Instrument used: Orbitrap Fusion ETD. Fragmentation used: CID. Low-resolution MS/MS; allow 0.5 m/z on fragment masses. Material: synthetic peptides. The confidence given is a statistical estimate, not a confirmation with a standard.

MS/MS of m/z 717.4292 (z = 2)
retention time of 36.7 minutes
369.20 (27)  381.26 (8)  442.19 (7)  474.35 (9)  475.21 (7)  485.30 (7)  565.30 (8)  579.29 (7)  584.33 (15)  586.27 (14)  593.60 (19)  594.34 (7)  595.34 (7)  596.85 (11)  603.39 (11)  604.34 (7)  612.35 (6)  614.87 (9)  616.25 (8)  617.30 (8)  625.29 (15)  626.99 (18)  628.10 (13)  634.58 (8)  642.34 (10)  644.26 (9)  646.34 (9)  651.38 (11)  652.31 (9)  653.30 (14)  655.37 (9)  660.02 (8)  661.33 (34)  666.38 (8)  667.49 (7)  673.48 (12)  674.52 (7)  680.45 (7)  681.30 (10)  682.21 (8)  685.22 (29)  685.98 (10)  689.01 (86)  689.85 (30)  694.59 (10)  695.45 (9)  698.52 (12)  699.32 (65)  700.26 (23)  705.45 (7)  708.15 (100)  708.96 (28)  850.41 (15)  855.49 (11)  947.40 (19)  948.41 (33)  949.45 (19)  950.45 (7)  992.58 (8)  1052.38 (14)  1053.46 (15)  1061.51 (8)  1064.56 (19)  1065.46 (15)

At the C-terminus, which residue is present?
Lysine (K).

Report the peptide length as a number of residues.
14 residues long.

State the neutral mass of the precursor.
Multiplying (m/z − 1.00728) by 2 gives a neutral mass of 1432.844 Da.

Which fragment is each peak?
584.33,y5
655.37,y6
855.49,y8
992.58,y9
625.29,y12²⁺
442.19,b5
579.29,b6
666.38,b7
850.41,b9
947.40,b10
708.15,p-H2O²⁺

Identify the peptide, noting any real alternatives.
ALVSAHSLAPLNLK (prob. 99%)

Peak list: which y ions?
y5, y6, y8, y9 and y12.

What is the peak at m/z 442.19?
The ion b5 accounts for m/z 442.19: the first 5 residues (ALVSA), charge 1+.

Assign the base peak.
That's p-H2O²⁺ at m/z 708.15, in other words the whole peptide after loss of water.

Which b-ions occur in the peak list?
b5, b6, b7, b9 and b10.